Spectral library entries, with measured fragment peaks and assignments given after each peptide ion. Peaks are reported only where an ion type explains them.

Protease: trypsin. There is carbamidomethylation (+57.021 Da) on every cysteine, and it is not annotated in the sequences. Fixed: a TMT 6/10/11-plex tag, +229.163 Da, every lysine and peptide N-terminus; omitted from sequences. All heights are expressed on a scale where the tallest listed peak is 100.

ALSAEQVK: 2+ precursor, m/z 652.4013
230.169=100 = intact tag
273.212=15 = a1
301.208=46 = b1
376.274=58 = y1
386.294=12 = a2
402.243=10 = y5^2
414.290=36 = b2
475.340=42 = y2
501.319=17 = b3
572.354=26 = b4
603.402=25 = y3
643.396=28 = precursor-H2O^2
701.399=51 = b5
732.442=71 = y4
803.479=21 = y5
829.457=48 = b6
890.510=53 = y6
928.529=37 = b7
986.574=8 = y7-NH3
1003.596=35 = y7
Conf.: 0.99

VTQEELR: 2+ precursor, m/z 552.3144
157.109=13 = y1-H2O
158.090=26 = y1-NH3
175.118=100 = y1
230.169=29 = intact tag
271.174=6 = y2-NH3
301.241=9 = a1
329.233=6 = b1
387.150=7 = internal-QEE
417.251=7 = y3
488.201=7 = internal-TQEE
543.314=6 = precursor-H2O^2
546.289=10 = y4
558.342=9 = b3
657.315=9 = y5-NH3
659.387=12 = a4
687.387=57 = b4
775.393=14 = y6
788.431=12 = a5
816.430=38 = b5
Conf.: 0.95

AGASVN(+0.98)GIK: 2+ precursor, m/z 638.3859
216.095=4 = internal-GAS
230.169=100 = intact tag
301.204=3 = b1
376.272=11 = y1
489.355=3 = y2
516.294=4 = b4
546.379=29 = y3
615.375=6 = b5
629.380=12 = precursor-H2O^2
643.392=3 = y4-H2O
661.411=4 = y4
730.389=21 = b6
787.417=3 = b7
847.510=7 = y6
900.500=8 = b8
918.539=3 = y7
975.562=6 = y8
Conf.: 0.99